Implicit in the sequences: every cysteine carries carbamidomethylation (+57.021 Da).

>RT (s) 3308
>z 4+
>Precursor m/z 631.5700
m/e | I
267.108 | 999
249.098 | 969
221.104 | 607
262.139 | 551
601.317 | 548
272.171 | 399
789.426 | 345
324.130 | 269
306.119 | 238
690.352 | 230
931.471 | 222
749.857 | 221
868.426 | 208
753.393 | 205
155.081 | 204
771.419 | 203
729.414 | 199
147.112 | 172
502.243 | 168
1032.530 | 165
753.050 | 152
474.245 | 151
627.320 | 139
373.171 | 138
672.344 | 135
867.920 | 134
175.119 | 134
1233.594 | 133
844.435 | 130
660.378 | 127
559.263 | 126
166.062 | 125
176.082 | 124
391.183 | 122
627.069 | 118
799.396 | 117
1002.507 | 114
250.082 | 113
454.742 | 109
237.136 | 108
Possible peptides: {"EHGPVGLVHVGAHSNTSDKPLEDK": "99%"}
PTMs: none
Molecular formula: C108H171N33O37
Monoisotopic mass: 2522.2514 Da
Error: -0.2 ppm
Explained intensity: 79%
Protein: Guanidino acid hydrolase, mitochondrial (Agmat, Q0D2L3)
Position in protein: 176-199
Protein's organism: Rattus norvegicus
Precursor neutral mass: 2522.251 Da
Residues the ladder does not order: E1-H2, P4-V5, G6-L7, G11-H13, S14-N15, P20-L21
What each peak is: 147.112 -> y1 | 262.139 -> y2 | 391.183 -> y3 | 601.317 -> y5 | 729.414 -> y6 | 844.435 -> y7 | 931.471 -> y8 | 1032.530 -> y9 | 1233.594 -> y11 | 749.857 -> y14++ | 799.396 -> y15++ | 867.920 -> y16++ | 1002.507 -> y19++ | 753.050 -> y22+++ | 267.108 -> b2 | 324.130 -> b3 | 690.352 -> b7 | 789.426 -> b8 | 373.171 -> y3-H2O | 249.098 -> b2-H2O | 306.119 -> b3-H2O | 502.243 -> b5-H2O | 559.263 -> b6-H2O | 672.344 -> b7-H2O | 771.419 -> b8-H2O | 454.742 -> b9-H2O++ | 627.069 -> p-H2O++++ | 627.320 -> p-NH3++++ | 155.081 -> int(GP) | 237.136 -> int(VH) | 868.426 -> y16++ isotope

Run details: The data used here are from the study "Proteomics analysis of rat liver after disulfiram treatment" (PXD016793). Organism: Rattus norvegicus. Peptides were produced with trypsin as the protease. The instrument in this experiment was Q Exactive; ions were fragmented by HCD.